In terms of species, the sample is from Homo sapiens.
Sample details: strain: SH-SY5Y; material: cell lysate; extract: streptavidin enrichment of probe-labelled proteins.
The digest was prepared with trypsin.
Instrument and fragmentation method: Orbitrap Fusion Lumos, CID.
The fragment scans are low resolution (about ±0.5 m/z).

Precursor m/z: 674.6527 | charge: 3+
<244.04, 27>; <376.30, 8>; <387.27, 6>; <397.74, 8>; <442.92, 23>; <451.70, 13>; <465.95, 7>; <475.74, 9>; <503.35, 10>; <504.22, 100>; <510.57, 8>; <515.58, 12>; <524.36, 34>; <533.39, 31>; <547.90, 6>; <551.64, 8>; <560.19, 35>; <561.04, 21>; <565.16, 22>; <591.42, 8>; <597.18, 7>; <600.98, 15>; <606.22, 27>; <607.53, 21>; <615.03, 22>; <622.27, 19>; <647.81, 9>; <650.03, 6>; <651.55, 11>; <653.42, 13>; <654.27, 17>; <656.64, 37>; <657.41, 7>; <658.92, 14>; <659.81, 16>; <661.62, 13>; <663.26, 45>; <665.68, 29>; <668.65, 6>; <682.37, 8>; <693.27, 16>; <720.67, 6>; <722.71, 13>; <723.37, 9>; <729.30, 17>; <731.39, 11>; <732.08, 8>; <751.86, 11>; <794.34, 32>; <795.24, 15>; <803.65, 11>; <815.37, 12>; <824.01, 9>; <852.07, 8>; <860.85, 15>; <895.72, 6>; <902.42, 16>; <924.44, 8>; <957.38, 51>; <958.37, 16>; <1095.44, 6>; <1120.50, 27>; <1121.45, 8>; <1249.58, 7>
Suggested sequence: SDVNK(+229.16)EYYTQNM(+15.99)ER
How sure: firm
Mods: a TMT 6/10/11-plex tag on K5 and oxidation on M12
Calculated mass: 2020.9363 Da
Error: -0.0 ppm
Matched intensity: 40%
Bonds covered: 9 of 13
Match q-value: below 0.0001
Observed mass: 2020.936 Da
Peak labels:
<244.04, 27> none; <376.30, 8> none; <387.27, 6> b5 2+; <397.74, 8> y6 2+; <442.92, 23> none; <451.70, 13> b6 2+; <465.95, 7> none; <475.74, 9> none; <503.35, 10> none; <504.22, 100> none; <510.57, 8> none; <515.58, 12> none; <524.36, 34> b7-H2O 2+; <533.39, 31> b7 2+; <547.90, 6> none; <551.64, 8> y8-H2O 2+; <560.19, 35> none; <561.04, 21> none; <565.16, 22> y4; <591.42, 8> none; <597.18, 7> none; <600.98, 15> none; <606.22, 27> none; <607.53, 21> y12 3+; <615.03, 22> b8 2+; <622.27, 19> none; <647.81, 9> none; <650.03, 6> none; <651.55, 11> none; <653.42, 13> none; <654.27, 17> none; <656.64, 37> none; <657.41, 7> none; <658.92, 14> none; <659.81, 16> none; <661.62, 13> none; <663.26, 45> none; <665.68, 29> b9 2+; <668.65, 6> prec-H2O 3+; <682.37, 8> none; <693.27, 16> y5; <720.67, 6> none; <722.71, 13> none; <723.37, 9> none; <729.30, 17> b10 2+; <731.39, 11> none; <732.08, 8> none; <751.86, 11> none; <794.34, 32> y6; <795.24, 15> y6 iso1; <803.65, 11> none; <815.37, 12> none; <824.01, 9> none; <852.07, 8> y11-H2O 2+; <860.85, 15> y11 2+; <895.72, 6> none; <902.42, 16> b6; <924.44, 8> b13 2+; <957.38, 51> y7; <958.37, 16> y7 iso1; <1095.44, 6> none; <1120.50, 27> y8; <1121.45, 8> y8 iso1; <1249.58, 7> y9